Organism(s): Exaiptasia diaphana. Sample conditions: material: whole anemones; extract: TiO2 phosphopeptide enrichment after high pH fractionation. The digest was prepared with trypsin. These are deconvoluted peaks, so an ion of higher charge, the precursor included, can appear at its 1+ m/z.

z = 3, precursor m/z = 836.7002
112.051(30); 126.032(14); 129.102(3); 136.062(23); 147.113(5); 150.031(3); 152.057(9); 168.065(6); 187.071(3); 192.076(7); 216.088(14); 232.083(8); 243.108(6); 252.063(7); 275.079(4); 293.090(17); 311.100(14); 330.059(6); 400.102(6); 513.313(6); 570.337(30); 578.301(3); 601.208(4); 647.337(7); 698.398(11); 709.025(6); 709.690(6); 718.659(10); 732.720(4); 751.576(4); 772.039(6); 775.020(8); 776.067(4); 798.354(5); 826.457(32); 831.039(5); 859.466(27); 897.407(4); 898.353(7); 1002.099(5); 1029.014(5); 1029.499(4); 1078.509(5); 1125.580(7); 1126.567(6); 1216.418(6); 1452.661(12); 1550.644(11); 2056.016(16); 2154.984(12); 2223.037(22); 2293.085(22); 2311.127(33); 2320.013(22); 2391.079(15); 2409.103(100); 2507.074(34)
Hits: {"NGANGADGEAGEDGPAGNQGAQGPAGLR": "fairly high, 90%"}
PTMs: none
Theoretical neutral mass: 2507.1021 Da
Precursor neutral mass: 2507.079 Da
Fragment annotation: 513.313: y5, 570.337: y6, 698.398: y7, 826.457: y9, 1125.580: y12, 647.337: y14(2+), 243.108: b3, 2320.013: y26-NH3, 831.039: precursor-NH3(3+)